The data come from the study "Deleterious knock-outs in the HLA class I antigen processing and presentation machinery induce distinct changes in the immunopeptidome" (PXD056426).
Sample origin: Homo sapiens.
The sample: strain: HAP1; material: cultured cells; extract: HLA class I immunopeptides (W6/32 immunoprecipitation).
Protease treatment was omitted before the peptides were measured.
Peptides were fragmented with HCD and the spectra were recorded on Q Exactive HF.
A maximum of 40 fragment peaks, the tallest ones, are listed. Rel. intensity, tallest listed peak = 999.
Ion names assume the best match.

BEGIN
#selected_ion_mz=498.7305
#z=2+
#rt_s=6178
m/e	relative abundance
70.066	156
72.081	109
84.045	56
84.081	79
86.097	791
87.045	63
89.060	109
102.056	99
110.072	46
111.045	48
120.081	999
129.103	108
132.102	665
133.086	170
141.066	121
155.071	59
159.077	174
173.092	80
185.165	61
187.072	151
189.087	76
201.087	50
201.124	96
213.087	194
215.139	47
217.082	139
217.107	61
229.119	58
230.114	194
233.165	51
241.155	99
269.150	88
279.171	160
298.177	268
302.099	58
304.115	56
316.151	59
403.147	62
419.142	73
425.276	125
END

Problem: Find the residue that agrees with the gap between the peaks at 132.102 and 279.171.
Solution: Gap: 147.069 | Match: phenylalanine (F) | Residue mass: 147.068

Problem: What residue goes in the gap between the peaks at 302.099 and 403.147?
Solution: The gap equals 101.048 and corresponds to threonine (T), which has a residue mass of 101.048.

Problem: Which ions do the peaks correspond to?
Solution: 132.102 -> y1 | 279.171 -> y2 | 187.072 -> b2 | 302.099 -> b3 | 403.147 -> b4 | 159.077 -> a2 | 189.087 -> internal TS | 201.124 -> internal DL-CO | 217.082 -> internal DT | 229.119 -> internal DL | 304.115 -> internal DTS | 316.151 -> internal SDL | 419.142 -> internal DTSD | 84.045 -> Imm-E-H2O | 86.097 -> Imm-L/I | 102.056 -> Imm-E | 120.081 -> Imm-F

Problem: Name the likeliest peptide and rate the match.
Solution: GEDTSDLFL (0.98)